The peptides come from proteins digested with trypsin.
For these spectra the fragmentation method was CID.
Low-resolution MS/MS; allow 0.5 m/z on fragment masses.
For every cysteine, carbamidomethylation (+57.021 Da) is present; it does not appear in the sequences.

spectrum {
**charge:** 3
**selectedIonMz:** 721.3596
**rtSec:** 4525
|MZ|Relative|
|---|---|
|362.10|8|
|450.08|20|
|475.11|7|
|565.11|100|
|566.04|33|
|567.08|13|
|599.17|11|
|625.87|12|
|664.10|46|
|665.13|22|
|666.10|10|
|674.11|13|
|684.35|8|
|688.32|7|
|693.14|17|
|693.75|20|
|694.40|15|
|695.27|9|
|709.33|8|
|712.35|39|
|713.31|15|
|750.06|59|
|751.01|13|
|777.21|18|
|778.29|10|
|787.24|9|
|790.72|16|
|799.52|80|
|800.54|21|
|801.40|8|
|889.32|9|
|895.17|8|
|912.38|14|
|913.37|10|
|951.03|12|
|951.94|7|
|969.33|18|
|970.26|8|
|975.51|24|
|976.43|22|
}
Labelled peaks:
y3 +CDR	450.08
y4 +D	565.11
y5 +V	664.10
y6 +L	777.21
y10^2	625.87
y17^2	975.51
b6	599.17
b7 +I	712.35
b9 +SL	912.38
b13^2	693.75
b14^2 +L	750.06
b15^2 +V	799.52
b7-H2O	694.40
y4 iso1	566.04
y5 iso1	665.13
b7 iso1	713.31
y6 iso1	778.29
b9 iso1	913.37
Peptide call: IVTGDLISLSEQELVDCDR (confidence 99%)
Modifications: only the fixed ones
Formula: C90H152N24O35S
Intensity explained: 69%
Neutral mass: 2161.057 Da